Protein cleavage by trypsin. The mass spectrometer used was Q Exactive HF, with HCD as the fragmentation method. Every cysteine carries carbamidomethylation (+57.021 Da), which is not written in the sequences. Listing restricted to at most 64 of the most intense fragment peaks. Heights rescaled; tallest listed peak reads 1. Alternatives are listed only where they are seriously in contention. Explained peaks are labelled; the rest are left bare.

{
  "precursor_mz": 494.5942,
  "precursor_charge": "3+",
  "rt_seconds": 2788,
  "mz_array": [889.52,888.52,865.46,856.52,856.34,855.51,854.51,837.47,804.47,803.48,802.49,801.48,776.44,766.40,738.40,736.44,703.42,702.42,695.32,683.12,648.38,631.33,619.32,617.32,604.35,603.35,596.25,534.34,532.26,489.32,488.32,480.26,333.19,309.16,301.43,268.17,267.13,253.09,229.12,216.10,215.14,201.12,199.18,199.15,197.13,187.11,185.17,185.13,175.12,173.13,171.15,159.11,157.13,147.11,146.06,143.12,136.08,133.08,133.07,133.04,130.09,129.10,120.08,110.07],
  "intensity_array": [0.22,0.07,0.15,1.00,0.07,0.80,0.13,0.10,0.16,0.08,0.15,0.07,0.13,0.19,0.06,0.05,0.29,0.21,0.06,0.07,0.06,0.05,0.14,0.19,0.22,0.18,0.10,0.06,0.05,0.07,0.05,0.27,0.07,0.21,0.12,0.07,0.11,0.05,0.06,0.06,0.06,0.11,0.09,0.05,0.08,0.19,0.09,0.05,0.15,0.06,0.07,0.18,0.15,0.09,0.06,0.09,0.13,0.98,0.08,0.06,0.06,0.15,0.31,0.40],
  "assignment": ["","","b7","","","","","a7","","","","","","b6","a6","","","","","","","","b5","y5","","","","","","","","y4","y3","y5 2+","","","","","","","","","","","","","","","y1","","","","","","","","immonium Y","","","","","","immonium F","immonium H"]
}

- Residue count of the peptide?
  12 residues.

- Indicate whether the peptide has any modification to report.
  No, there is none to report.

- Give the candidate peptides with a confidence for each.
  IRDYAFVHFASR
ID confidence: high